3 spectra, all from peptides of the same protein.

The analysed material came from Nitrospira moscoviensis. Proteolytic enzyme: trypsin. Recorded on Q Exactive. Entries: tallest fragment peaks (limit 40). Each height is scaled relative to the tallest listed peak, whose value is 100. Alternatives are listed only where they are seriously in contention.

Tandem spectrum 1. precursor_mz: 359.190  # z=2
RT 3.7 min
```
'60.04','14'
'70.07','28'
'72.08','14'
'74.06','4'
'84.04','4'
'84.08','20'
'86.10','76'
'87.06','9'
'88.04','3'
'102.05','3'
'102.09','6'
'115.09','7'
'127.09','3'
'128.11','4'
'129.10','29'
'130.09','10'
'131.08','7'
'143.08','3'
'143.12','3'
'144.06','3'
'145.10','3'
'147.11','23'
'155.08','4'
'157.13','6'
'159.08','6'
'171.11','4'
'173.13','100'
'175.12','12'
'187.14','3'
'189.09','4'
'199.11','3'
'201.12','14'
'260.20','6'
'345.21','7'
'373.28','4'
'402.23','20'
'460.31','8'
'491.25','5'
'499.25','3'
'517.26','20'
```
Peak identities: 147.11 (y1) | 345.21 (y3) | 402.23 (y4) | 517.26 (y5) | 201.12 (b2) | 129.10 (y1-H2O) | 130.09 (y1-NH3) | 499.25 (y5-H2O) | 60.04 (a1) | 173.13 (a2) | 127.09 (GP-CO internal) | 155.08 (GP internal) | 171.11 (PT-CO internal) | 199.11 (PT internal) | 70.07 (imm. P) | 74.06 (imm. T) | 84.08 (imm. K-NH3) | 86.10 (imm. L/I) | 88.04 (imm. D)
Possible peptides:
#1 SLDGPTK 98%

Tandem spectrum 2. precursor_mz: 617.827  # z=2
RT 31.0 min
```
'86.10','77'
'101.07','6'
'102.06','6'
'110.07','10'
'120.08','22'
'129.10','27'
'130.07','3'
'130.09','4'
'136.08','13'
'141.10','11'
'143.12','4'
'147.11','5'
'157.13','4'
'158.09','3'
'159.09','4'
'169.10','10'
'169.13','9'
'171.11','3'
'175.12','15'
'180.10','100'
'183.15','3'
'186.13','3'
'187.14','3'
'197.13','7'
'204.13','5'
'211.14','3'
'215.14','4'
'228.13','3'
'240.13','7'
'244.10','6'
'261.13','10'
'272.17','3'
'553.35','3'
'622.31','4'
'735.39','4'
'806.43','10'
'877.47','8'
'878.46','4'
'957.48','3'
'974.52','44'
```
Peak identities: 175.12 (y1) | 622.31 (y4) | 806.43 (y6) | 877.47 (y7) | 974.52 (y8) | 261.13 (b2) | 158.09 (y1-NH3) | 197.13 (b2-CH4SO) | 141.10 (PA-CO internal) | 169.10 (PA internal) | 228.13 (LN internal) | 240.13 (PAA internal) | 86.10 (imm. L/I) | 120.08 (imm. F) | 159.09 (imm. W)
Possible peptides:
#1 LM(+15.99)PAALNWFR 99%

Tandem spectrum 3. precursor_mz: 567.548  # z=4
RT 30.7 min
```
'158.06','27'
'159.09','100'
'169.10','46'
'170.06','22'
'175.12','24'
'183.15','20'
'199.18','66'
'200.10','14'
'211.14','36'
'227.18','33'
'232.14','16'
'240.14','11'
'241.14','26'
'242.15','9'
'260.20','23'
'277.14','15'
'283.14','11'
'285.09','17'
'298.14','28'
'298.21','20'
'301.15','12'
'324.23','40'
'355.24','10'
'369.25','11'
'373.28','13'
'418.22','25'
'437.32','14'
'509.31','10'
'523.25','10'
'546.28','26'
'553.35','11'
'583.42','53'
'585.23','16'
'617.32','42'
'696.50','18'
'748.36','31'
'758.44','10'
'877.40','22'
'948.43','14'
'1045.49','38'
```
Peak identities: 175.12 (y1) | 232.14 (y2) | 418.22 (y3) | 546.28 (y4) | 617.32 (y5) | 748.36 (y6) | 877.40 (y7) | 948.43 (y8) | 1045.49 (y9) | 523.25 (y9 2+) | 227.18 (b2) | 298.21 (b3) | 369.25 (b4) | 199.18 (a2) | 169.10 (PA internal) | 200.10 (AQ internal) | 240.14 (APA internal) | 242.15 (AAV internal) | 298.14 (PAE internal) | 301.15 (SAAA internal) | 355.24 (IAAV internal) | 159.09 (imm. W)
Possible peptides:
#1 IIAAVSAAAQGTPAPAEMAQWGR 99%

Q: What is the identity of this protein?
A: Urate oxidase N-terminal domain-containing protein (NITMOv2_4065, A0A0K2GHX6).

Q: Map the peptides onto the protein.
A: SLDGPTK (71-77), LMPAALNWFR (84-93), IIAAVSAAAQGTPAPAEMAQWGR (146-168).

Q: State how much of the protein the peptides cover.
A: 21%, that is 40 of 195 residues.